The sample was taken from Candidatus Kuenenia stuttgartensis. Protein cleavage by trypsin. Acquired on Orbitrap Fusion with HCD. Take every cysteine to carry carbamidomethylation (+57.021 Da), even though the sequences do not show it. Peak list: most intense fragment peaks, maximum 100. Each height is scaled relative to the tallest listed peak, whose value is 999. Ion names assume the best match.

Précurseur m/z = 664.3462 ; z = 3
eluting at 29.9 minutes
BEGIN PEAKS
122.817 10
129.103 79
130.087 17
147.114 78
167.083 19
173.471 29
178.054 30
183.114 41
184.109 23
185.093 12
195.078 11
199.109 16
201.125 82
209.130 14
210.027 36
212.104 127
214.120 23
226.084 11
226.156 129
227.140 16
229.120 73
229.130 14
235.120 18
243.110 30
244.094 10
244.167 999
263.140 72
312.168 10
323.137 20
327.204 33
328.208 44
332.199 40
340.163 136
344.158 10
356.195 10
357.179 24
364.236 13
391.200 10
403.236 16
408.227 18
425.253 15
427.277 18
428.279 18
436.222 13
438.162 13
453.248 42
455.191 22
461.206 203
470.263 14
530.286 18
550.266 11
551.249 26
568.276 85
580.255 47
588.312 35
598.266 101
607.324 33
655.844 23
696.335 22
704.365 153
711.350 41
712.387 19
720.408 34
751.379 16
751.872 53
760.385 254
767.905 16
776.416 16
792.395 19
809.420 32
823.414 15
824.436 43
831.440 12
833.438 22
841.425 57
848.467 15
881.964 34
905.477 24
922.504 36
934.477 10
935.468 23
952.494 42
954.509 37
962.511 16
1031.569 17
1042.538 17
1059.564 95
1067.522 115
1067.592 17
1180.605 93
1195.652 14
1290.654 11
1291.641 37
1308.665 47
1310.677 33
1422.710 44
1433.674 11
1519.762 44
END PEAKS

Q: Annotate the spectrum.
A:
- 129.103: y1-18
- 130.087: y1-17
- 147.114: y1
- 201.125: a2
- 226.156: y2-18
- 227.140: y2-17
- 229.120: b2
- 244.167: y2
- 340.163: int(PNQ)
- 356.195: int(NQL)
- 357.179: int(QLD)
- 364.236: int(LLH)
- 453.248: int(PNQL)
- 455.191: int(DPNQ)
- 461.206: int(PTFD)
- 470.263: int(LDQL)
- 550.266: b5-18
- 551.249: b5-17
- 568.276: b5
- 588.312: y15(3+)
- 655.844: y11(2+)
- 696.335: int(PNQLDQ)
- 704.365: y6
- 712.387: y12(2+)
- 767.905: y13-17(2+)
- 776.416: y13(2+)
- 823.414: y7-18
- 824.436: y14-18(2+)
- 833.438: y14(2+)
- 841.425: y7
- 881.964: y15(2+)
- 954.509: y8
- 1067.592: y9
- 1195.652: y10
- 1310.677: y11

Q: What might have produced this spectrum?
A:
1. IDPNQLDQLLHPTFDPK (99%)